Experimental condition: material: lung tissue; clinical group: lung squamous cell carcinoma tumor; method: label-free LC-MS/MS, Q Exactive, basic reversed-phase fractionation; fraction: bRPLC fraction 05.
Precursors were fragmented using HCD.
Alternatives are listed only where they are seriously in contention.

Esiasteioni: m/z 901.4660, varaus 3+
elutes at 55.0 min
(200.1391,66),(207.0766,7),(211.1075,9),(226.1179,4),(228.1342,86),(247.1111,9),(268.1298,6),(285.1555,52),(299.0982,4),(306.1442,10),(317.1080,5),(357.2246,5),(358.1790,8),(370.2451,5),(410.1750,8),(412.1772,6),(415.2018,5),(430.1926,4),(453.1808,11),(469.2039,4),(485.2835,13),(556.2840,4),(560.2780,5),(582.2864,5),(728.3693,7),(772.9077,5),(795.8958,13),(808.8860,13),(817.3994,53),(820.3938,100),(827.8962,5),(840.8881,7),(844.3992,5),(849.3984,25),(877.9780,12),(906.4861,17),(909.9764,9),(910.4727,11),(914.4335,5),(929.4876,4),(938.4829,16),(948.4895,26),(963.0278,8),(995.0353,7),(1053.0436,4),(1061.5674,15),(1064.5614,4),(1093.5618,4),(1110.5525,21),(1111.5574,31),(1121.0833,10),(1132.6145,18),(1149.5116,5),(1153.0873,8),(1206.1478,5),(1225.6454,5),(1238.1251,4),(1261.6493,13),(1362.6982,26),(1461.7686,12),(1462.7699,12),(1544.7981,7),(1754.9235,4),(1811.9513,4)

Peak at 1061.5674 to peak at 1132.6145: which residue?
Observed difference: 71.0471. Matching residue: alanine (A). Residue mass: 71.0371.

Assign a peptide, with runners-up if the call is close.
NIGIGGSDLGPLM(ox)VTEALKPYSSGGPR
Probability correct: 99%

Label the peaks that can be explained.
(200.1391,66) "a_2",(207.0766,7) "n/a",(211.1075,9) "b_2-NH3",(226.1179,4) "n/a",(228.1342,86) "b_2",(247.1111,9) "internal-M(ox)V",(268.1298,6) "b_3-NH3",(285.1555,52) "b_3",(299.0982,4) "n/a",(306.1442,10) "n/a",(317.1080,5) "internal-GGSD",(357.2246,5) "n/a",(358.1790,8) "internal-PLM(ox)",(370.2451,5) "n/a",(410.1750,8) "n/a",(412.1772,6) "n/a",(415.2018,5) "internal-GPLM(ox)",(430.1926,4) "n/a",(453.1808,11) "n/a",(469.2039,4) "n/a",(485.2835,13) "n/a",(556.2840,4) "n/a",(560.2780,5) "y_6",(582.2864,5) "b_7-NH3",(728.3693,7) "n/a",(772.9077,5) "n/a",(795.8958,13) "y_15-H2O++",(808.8860,13) "n/a",(817.3994,53) "n/a",(820.3938,100) "y_8",(827.8962,5) "n/a",(840.8881,7) "n/a",(844.3992,5) "n/a",(849.3984,25) "n/a",(877.9780,12) "y_17-CH4SO++",(906.4861,17) "y_18-CH4SO++",(909.9764,9) "y_17++",(910.4727,11) "y_17++ isotope",(914.4335,5) "n/a",(929.4876,4) "y_18-H2O++",(938.4829,16) "y_18++",(948.4895,26) "y_9",(963.0278,8) "y_19-CH4SO++",(995.0353,7) "y_19++",(1053.0436,4) "n/a",(1061.5674,15) "y_10",(1064.5614,4) "n/a",(1093.5618,4) "n/a",(1110.5525,21) "n/a",(1111.5574,31) "n/a",(1121.0833,10) "y_23-CH4SO++",(1132.6145,18) "y_11",(1149.5116,5) "n/a",(1153.0873,8) "y_23++",(1206.1478,5) "n/a",(1225.6454,5) "n/a",(1238.1251,4) "y_25++",(1261.6493,13) "y_12",(1362.6982,26) "y_13",(1461.7686,12) "y_14",(1462.7699,12) "y_14 isotope",(1544.7981,7) "y_15-CH4SO",(1754.9235,4) "n/a",(1811.9513,4) "n/a"

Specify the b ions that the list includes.
b2 and b3.

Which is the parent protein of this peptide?
Glucose-6-phosphate isomerase (GPI, P06744), residues 154 to 180.

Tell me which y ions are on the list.
y6, y8, y9, y10, y11, y12, y13, y14, y17, y18, y19, y23 and y25.